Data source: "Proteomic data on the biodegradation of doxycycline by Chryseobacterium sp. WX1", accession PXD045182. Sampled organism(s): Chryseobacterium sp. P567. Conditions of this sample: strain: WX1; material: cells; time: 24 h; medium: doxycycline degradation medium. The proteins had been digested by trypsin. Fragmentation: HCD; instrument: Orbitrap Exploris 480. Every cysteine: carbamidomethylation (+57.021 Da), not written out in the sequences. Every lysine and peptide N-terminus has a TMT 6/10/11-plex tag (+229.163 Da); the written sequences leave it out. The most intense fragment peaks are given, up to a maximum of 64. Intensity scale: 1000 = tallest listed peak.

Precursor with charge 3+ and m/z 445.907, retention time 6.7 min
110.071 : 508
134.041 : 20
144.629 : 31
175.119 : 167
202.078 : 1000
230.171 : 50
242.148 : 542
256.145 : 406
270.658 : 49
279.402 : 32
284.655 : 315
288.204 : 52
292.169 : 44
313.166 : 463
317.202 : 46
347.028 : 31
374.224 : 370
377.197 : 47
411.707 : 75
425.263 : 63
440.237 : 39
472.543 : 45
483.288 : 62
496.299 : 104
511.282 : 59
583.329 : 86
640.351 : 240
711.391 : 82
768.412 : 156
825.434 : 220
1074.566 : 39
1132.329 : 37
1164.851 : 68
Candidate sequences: {"SGHGGAGSAHLR": "99%"}
PTMs: only the fixed ones; Backbone bonds with an ion: 11 of 11; Measured neutral mass: 1334.699 Da
Fragment annotation: 175.119 y1, 288.204 y2, 425.263 y3, 496.299 y4, 583.329 y5, 292.169 y5²⁺, 640.351 y6, 711.391 y7, 768.412 y8, 825.434 y9, 317.202 b1, 374.224 b2, 511.282 b3, 256.145 b3²⁺, 284.655 b4²⁺, 313.166 b5²⁺, 377.197 b7²⁺, 411.707 b8-H2O²⁺, 483.288 a3, 440.237 prec-NH3³⁺, 110.071 H immonium, 230.171 intact tag